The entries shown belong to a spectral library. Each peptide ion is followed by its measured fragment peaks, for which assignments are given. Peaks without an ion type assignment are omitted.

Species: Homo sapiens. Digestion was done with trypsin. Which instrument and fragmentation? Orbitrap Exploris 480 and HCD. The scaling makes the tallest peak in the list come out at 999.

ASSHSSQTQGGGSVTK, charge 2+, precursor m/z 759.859
(110.071, 606) [imm H]
(129.102, 305) [y1-H2O]
(130.086, 176) [y1-NH3]
(147.112, 361) [y1]
(197.103, 130) [SH-CO internal]
(225.098, 370) [SH internal]
(230.149, 181) [y2-H2O]
(248.159, 696) [y2]
(312.129, 117) [SSH internal]
(347.226, 117) [y3]
(355.172, 455) [a4]
(365.154, 158) [b4-H2O]
(383.166, 369) [b4]
(442.204, 126) [a5]
(452.191, 127) [b5-H2O]
(470.197, 412) [b5]
(491.284, 124) [y5]
(548.304, 161) [y6]
(605.325, 491) [y7]
(628.303, 185) [y13-H2O++]
(637.309, 396) [y13++]
(667.280, 121) [b7-H2O]
(680.822, 209) [y14++]
(685.289, 216) [b7]
(724.335, 144) [y15++]
(733.385, 164) [y8]
(750.850, 407) [p-H2O++]
(768.324, 130) [b8-H2O]
(834.427, 475) [y9]
(914.393, 157) [b9]
(962.481, 158) [y10]
(1049.518, 664) [y11]
(1118.536, 161) [y12-H2O]
(1136.551, 999) [y12]
(1154.478, 197) [b13-H2O]
(1172.492, 163) [b13]
(1253.542, 119) [b14-H2O]
ID confidence: firm

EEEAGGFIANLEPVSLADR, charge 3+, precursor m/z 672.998
(120.080, 106) [imm F]
(169.133, 125) [PV-CO internal]
(175.118, 208) [y1]
(186.086, 88) [AN internal]
(197.128, 75) [PV internal]
(200.139, 47) [NL-CO internal]
(228.133, 35) [NL internal]
(231.096, 48) [a2]
(241.080, 96) [b2-H2O]
(243.133, 35) [LE internal]
(259.092, 48) [b2]
(299.171, 54) [IAN internal]
(333.154, 40) [AGGF internal]
(361.183, 47) [y3]
(370.120, 90) [b3-H2O]
(379.210, 94) [y7++]
(441.157, 34) [b4-H2O]
(474.264, 50) [y4]
(555.198, 92) [b6-H2O]
(561.296, 263) [y5]
(573.221, 58) [b6]
(660.365, 81) [y6]
(702.272, 91) [b7-H2O]
(720.277, 121) [b7]
(740.391, 39) [y7-NH3]
(757.415, 999) [y7]
(833.360, 61) [b8]
(868.447, 43) [y8-H2O]
(886.456, 198) [y8]
(999.528, 63) [y9]
(1018.447, 38) [b10]
(1113.588, 65) [y10]
ID confidence: firm

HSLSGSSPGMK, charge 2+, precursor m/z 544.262
(110.071, 999) [imm H]
(129.102, 287) [y1-H2O]
(130.086, 114) [y1-NH3]
(147.112, 189) [y1]
(155.081, 42) [PG internal]
(197.103, 66) [a2]
(207.087, 34) [b2-H2O]
(225.098, 335) [b2]
(278.154, 42) [y2]
(286.121, 31) [PGM internal]
(335.175, 50) [y3]
(338.182, 24) [b3]
(432.226, 390) [y4]
(519.258, 60) [y5]
(535.255, 187) [p-H2O++]
(638.286, 59) [b7-H2O]
(656.293, 51) [b7]
(663.309, 64) [y7]
(750.343, 166) [y8]
(792.358, 45) [b9-H2O]
(810.367, 79) [b9]
(863.428, 209) [y9]
(932.451, 34) [y10-H2O]
(950.458, 268) [y10]
ID confidence: firm

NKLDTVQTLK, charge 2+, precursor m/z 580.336
(129.102, 999) [y1-H2O]
(130.086, 116) [y1-NH3]
(147.112, 286) [y1]
(226.118, 416) [b2-NH3]
(243.144, 239) [b2]
(260.196, 105) [y2]
(339.202, 87) [b3-NH3]
(356.228, 167) [b3]
(361.243, 164) [y3]
(489.303, 101) [y4]
(523.316, 128) [y9++]
(571.823, 115) [p-NH3++]
(689.420, 160) [y6]
(804.443, 548) [y7]
(917.527, 661) [y8]
ID confidence: firm